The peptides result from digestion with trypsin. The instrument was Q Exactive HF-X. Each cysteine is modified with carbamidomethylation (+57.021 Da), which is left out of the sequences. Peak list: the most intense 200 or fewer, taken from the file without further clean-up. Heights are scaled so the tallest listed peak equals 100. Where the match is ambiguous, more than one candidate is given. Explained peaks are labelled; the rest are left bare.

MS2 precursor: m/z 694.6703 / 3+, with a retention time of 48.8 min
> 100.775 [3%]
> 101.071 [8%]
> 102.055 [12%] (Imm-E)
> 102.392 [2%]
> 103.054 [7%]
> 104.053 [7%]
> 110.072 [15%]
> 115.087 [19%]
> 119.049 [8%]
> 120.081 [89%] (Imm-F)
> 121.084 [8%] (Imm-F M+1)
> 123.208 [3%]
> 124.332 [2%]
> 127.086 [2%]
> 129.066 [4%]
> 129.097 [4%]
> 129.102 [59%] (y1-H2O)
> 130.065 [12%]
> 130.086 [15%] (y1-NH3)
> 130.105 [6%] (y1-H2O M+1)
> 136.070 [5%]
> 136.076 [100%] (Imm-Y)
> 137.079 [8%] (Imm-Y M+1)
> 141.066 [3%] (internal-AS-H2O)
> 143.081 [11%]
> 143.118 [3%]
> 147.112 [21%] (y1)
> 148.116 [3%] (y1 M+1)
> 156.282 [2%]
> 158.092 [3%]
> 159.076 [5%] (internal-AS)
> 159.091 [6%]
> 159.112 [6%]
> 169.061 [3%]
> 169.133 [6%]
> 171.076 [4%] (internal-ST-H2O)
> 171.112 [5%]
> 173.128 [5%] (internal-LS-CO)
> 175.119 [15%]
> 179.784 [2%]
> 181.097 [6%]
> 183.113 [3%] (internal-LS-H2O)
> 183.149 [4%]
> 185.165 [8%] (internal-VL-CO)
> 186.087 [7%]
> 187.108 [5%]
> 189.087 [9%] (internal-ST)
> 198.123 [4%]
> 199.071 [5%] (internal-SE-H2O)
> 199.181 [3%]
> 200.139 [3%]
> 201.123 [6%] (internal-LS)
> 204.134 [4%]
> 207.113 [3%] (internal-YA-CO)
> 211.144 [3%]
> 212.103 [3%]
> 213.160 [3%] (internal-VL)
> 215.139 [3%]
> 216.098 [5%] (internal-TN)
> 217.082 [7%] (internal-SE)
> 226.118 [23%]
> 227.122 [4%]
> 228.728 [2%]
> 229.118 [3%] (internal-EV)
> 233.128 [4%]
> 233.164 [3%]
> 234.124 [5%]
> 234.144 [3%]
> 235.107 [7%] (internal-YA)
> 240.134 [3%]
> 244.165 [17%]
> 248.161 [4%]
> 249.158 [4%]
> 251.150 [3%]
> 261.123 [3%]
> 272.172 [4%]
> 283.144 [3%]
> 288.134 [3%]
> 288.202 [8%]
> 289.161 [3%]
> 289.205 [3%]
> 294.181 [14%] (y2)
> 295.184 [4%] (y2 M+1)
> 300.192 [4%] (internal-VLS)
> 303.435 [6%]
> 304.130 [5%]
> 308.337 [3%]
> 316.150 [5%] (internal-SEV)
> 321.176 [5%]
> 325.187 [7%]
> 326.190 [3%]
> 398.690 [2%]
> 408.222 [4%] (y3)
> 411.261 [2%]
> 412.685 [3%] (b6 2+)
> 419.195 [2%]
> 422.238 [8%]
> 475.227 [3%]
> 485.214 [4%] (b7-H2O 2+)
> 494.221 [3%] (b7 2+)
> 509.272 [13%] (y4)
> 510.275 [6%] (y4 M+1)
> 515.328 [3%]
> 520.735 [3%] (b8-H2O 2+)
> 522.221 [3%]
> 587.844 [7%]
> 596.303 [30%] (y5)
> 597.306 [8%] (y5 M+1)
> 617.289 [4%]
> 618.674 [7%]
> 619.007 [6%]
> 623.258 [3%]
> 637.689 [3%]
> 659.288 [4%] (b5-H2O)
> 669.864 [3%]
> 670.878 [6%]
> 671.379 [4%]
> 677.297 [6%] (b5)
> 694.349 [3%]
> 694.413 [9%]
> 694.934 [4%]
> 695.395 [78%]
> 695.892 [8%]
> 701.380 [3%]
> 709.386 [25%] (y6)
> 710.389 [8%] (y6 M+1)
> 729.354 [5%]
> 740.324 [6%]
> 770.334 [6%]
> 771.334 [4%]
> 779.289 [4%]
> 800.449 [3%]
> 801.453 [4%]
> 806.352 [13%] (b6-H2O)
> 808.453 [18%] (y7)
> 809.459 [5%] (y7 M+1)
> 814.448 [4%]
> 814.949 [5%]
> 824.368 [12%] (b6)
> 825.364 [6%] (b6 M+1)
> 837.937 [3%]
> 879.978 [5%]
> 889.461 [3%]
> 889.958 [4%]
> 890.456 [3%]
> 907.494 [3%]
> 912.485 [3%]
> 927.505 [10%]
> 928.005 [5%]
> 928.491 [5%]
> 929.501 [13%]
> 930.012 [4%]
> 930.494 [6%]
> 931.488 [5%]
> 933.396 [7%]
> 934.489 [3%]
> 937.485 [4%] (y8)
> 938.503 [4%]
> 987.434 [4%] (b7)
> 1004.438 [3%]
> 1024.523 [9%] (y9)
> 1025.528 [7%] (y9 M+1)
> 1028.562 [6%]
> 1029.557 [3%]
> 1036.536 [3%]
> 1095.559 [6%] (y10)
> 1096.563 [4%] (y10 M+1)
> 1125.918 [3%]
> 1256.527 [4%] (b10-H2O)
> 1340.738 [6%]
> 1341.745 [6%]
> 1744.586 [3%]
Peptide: K[Hex]DAEAFYASEVLSTNFK - 0.80
Precursor neutral mass: 2080.989 Da